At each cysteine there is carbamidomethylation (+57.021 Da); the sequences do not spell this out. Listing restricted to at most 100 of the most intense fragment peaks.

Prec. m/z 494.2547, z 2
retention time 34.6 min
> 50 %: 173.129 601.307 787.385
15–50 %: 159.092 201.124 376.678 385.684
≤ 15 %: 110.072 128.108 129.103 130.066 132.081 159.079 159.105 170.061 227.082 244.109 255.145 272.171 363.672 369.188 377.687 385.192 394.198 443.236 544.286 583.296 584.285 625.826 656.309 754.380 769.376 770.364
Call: TVWGTGNPR
Estimated probability: 0.99
Modified residues: none | Calculated monoisotopic mass: 986.4934 Da | Error: +1.5 ppm | Matched intensity: 84% | Bond coverage: 5 of 8 | Source protein: GDP-L-fucose synthase (GFUS, Q13630) | Residues: 206-214 | Taxon: Homo sapiens | Observed mass: 986.495 Da | Order taken from the database: T1-V2, G6-N7, P8-R9
Fragment ions: Imm-W = 159.09, a2 = 173.13, b2 = 201.12, internal WG = 244.11, y2-NH3 = 255.15, y2 = 272.17, b3-H2O = 369.19, y7-H2O²⁺ = 385.19, y7-NH3²⁺ = 385.68, y7²⁺ = 394.20, y4 = 443.24, y5 = 544.29, y6-H2O = 583.30, b6-H2O = 584.29, y6 = 601.31, y7-H2O = 769.38, y7-NH3 = 770.36, y7 = 787.39

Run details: Derived from Homo sapiens. Fragmentation = HCD.